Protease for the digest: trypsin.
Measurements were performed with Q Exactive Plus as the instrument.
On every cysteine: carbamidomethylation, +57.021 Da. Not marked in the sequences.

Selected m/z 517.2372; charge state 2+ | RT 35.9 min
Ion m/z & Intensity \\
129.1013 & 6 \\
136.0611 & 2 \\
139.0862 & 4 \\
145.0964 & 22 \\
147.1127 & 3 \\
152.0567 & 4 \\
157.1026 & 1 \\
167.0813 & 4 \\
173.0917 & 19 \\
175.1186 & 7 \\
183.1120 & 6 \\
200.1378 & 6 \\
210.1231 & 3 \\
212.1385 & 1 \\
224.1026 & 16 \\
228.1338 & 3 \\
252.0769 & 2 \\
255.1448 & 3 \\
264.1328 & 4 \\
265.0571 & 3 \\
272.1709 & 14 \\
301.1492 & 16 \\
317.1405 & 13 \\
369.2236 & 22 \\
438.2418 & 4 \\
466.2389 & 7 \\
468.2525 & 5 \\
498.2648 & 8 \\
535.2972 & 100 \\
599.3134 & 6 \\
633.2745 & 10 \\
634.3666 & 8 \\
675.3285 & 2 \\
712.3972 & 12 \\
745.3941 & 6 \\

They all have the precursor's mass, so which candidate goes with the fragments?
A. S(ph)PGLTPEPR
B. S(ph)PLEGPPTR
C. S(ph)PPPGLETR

Option: A; peptide: S(ph)PGLTPEPR. b and y ions with a match: 6 for A, 2 for B and 2 for C.

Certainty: high
Fragment matches: b2-H3PO4 167.0813 | y1 175.1186 | b3-H3PO4 224.1026 | y2-NH3 255.1448 | b2 265.0571 | y2 272.1709 | prec-H3PO4++ 468.2525 | y4 498.2648 | y5 599.3134 | y6 712.3972